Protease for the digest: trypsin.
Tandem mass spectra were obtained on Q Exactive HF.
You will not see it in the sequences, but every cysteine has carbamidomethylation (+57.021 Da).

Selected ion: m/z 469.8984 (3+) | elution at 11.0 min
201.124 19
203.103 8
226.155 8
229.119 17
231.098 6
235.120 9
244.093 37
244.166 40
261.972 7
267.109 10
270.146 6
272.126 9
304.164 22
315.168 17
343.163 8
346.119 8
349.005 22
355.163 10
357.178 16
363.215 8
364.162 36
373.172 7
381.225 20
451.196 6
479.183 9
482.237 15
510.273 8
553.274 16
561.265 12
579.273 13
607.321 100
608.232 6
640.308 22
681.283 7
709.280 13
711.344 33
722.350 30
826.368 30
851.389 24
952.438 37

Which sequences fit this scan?
LAGDVTEDPEHPK
Probability correct: 0.99

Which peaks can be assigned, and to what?
201.124 -> int VT, 203.103 -> int TE-28, 226.155 -> y2-18, 231.098 -> int TE, 235.120 -> int HP, 244.093 -> int AGD, 244.166 -> y2, 267.109 -> int EH, 272.126 -> int GDV, 304.164 -> y5^2+, 343.163 -> int AGDV, 357.178 -> b4, 363.215 -> y3-18, 364.162 -> int PEH, 373.172 -> int GDVT, 381.225 -> y3, 510.273 -> y4, 607.321 -> y5, 722.350 -> y6, 851.389 -> y7, 952.438 -> y8
Probable co-eluting peptide: LDASAYGSR (2+), giving 229.119 -> b2, 482.237 -> y4, 553.274 -> y5, 640.308 -> y6, 711.344 -> y7, 826.368 -> y8